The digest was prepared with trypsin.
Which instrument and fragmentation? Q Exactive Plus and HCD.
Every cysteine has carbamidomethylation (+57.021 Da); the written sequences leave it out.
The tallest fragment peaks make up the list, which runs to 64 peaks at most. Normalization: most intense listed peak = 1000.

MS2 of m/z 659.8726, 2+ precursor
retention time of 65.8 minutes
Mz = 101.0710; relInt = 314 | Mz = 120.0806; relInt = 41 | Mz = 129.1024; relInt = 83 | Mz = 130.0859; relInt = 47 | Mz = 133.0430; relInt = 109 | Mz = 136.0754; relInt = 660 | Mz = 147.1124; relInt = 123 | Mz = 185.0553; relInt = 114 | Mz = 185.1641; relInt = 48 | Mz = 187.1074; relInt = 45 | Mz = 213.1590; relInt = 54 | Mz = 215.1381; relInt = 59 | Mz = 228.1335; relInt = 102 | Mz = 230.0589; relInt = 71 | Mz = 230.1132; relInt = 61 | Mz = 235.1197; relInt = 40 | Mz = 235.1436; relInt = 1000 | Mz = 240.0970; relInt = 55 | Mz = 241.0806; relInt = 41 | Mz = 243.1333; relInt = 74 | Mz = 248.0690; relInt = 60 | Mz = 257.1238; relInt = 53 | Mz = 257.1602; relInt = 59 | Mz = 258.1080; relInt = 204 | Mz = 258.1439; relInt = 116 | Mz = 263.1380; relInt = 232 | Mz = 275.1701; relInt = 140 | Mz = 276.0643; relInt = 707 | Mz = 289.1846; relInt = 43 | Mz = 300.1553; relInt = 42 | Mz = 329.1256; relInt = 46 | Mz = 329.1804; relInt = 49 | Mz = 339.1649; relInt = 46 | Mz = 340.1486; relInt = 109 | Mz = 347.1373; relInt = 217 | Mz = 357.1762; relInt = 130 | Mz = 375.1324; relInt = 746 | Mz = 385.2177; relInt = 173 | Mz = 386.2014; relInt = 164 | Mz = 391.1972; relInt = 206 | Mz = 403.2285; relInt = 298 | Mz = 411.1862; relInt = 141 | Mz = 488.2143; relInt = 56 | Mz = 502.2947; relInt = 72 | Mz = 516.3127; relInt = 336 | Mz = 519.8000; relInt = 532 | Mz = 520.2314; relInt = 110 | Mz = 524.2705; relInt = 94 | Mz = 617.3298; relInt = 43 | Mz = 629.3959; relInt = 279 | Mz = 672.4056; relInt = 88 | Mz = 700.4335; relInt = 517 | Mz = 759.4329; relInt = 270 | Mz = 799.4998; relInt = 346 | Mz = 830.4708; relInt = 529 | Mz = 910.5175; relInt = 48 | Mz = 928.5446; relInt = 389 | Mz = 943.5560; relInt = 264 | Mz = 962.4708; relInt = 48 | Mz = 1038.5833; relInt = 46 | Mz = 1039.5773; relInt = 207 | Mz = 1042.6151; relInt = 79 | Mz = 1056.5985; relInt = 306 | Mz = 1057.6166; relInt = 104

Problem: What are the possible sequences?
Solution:
1. YVQEVALLQQK	secure

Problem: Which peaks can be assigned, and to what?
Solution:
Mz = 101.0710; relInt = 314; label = immonium Q | Mz = 120.0806; relInt = 41; label = ? | Mz = 129.1024; relInt = 83; label = y1-H2O | Mz = 130.0859; relInt = 47; label = y1-NH3 | Mz = 133.0430; relInt = 109; label = ? | Mz = 136.0754; relInt = 660; label = immonium Y | Mz = 147.1124; relInt = 123; label = y1 | Mz = 185.0553; relInt = 114; label = ? | Mz = 185.1641; relInt = 48; label = ? | Mz = 187.1074; relInt = 45; label = ? | Mz = 213.1590; relInt = 54; label = ? | Mz = 215.1381; relInt = 59; label = ? | Mz = 228.1335; relInt = 102; label = int VQ | Mz = 230.0589; relInt = 71; label = ? | Mz = 230.1132; relInt = 61; label = int QE-CO | Mz = 235.1197; relInt = 40; label = ? | Mz = 235.1436; relInt = 1000; label = a2 | Mz = 240.0970; relInt = 55; label = int QE-H2O | Mz = 241.0806; relInt = 41; label = ? | Mz = 243.1333; relInt = 74; label = ? | Mz = 248.0690; relInt = 60; label = ? | Mz = 257.1238; relInt = 53; label = int QQ | Mz = 257.1602; relInt = 59; label = y2-H2O | Mz = 258.1080; relInt = 204; label = int QE | Mz = 258.1439; relInt = 116; label = y2-NH3 | Mz = 263.1380; relInt = 232; label = b2 | Mz = 275.1701; relInt = 140; label = y2 | Mz = 276.0643; relInt = 707; label = ? | Mz = 289.1846; relInt = 43; label = ? | Mz = 300.1553; relInt = 42; label = int EVA | Mz = 329.1256; relInt = 46; label = ? | Mz = 329.1804; relInt = 49; label = ? | Mz = 339.1649; relInt = 46; label = int VQE-H2O | Mz = 340.1486; relInt = 109; label = ? | Mz = 347.1373; relInt = 217; label = ? | Mz = 357.1762; relInt = 130; label = int VQE | Mz = 375.1324; relInt = 746; label = ? | Mz = 385.2177; relInt = 173; label = y3-H2O | Mz = 386.2014; relInt = 164; label = y3-NH3 | Mz = 391.1972; relInt = 206; label = b3 | Mz = 403.2285; relInt = 298; label = y3 | Mz = 411.1862; relInt = 141; label = ? | Mz = 488.2143; relInt = 56; label = ? | Mz = 502.2947; relInt = 72; label = ? | Mz = 516.3127; relInt = 336; label = y4 | Mz = 519.8000; relInt = 532; label = y9-H2O^2 | Mz = 520.2314; relInt = 110; label = ? | Mz = 524.2705; relInt = 94; label = ? | Mz = 617.3298; relInt = 43; label = ? | Mz = 629.3959; relInt = 279; label = y5 | Mz = 672.4056; relInt = 88; label = ? | Mz = 700.4335; relInt = 517; label = y6 | Mz = 759.4329; relInt = 270; label = ? | Mz = 799.4998; relInt = 346; label = y7 | Mz = 830.4708; relInt = 529; label = ? | Mz = 910.5175; relInt = 48; label = ? | Mz = 928.5446; relInt = 389; label = y8 | Mz = 943.5560; relInt = 264; label = ? | Mz = 962.4708; relInt = 48; label = ? | Mz = 1038.5833; relInt = 46; label = y9-H2O | Mz = 1039.5773; relInt = 207; label = y9-NH3 | Mz = 1042.6151; relInt = 79; label = ? | Mz = 1056.5985; relInt = 306; label = y9 | Mz = 1057.6166; relInt = 104; label = ?
Probably mixed in: CDVIASGIVNAAK [z=2] - b2 276.0643, y3 289.1846, b3 375.1324, b4 488.2143, y5 502.2947, y7 672.4056, y8 759.4329, y9 830.4708, y10 943.5560, y11 1042.6151